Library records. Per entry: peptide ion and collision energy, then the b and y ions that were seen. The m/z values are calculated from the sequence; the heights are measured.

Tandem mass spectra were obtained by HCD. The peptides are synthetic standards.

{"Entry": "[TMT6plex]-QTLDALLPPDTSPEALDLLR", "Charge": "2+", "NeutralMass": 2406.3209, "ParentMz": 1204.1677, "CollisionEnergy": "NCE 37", "mass_to_charge": [175.12,288.20,358.23,401.29,459.28,516.31,572.36,629.40,663.85,687.39,700.44,712.38,758.42,871.51,926.53,984.59,1013.56,1114.61,1229.64,1326.69,1423.74,1536.83,1649.91,1720.95], "ab": [0.17,0.04,0.34,0.53,0.27,0.05,0.15,0.02,0.01,0.97,0.16,0.08,0.90,1.00,0.09,0.49,0.04,0.34,0.07,0.06,0.47,0.06,0.02,0.03], "assignment": ["y1","y2","b1","y3","b2","y4","b3","y5","y12^2+","b4","y6","y13^2+","b5","b6","y8","b7","y9","y10","y11","y12","y13","y14","y15","y16"]}

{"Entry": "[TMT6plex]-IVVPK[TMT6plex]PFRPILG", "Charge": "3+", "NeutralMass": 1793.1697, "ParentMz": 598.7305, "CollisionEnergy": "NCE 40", "mass_to_charge": [189.12,302.21,343.25,399.26,442.32,498.35,541.39,555.36,578.87,620.42,627.40,676.93,698.47,702.43,726.47,746.99,799.48,803.53,1156.74,1253.79,1352.86,1451.93], "ab": [0.07,0.01,0.52,0.08,0.59,1.00,0.45,0.04,0.02,0.13,0.73,0.23,0.03,0.03,0.19,0.01,0.24,0.01,0.02,0.33,0.05,0.03], "assignment": ["y2","y3","b1","y4","b2","b5^2+","b3","y5","y8^2+","b7^2+","y9^2+","y10^2+","b8^2+","y6","y11^2+","b9^2+","y7","b10^2+","y8","y9","y10","y11"]}

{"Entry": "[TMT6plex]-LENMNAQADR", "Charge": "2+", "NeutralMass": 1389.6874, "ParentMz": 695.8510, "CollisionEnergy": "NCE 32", "mass_to_charge": [175.12,290.15,343.25,361.18,472.30,489.24,560.28,586.34,717.38,805.36,831.42,902.46,919.41,1030.52,1048.45,1101.56,1216.58], "ab": [1.00,0.03,0.25,0.06,0.26,0.05,0.07,0.22,0.16,0.09,0.22,0.22,0.19,0.14,0.32,0.07,0.49], "assignment": ["y1","y2","b1","y3","b2","y4","y5","b3","b4","y7","b5","b6","y8","b7","y9","b8","b9"]}

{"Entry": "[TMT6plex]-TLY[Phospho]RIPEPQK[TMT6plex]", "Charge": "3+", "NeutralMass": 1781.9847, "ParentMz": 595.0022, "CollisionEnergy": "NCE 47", "mass_to_charge": [301.20,331.22,376.28,422.22,444.30,478.76,504.33,527.29,591.81,601.39,670.35,687.33,704.37,730.43,827.48], "ab": [0.11,0.30,0.75,0.27,0.41,0.03,0.30,0.03,0.05,1.00,0.06,0.19,0.12,0.08,0.21], "assignment": ["y3^2+","b1","y1","b4^2+","b2","b5^2+","y2","b6^2+","b7^2+","y3","y8^2+","b3","b9^2+","y4","y5"]}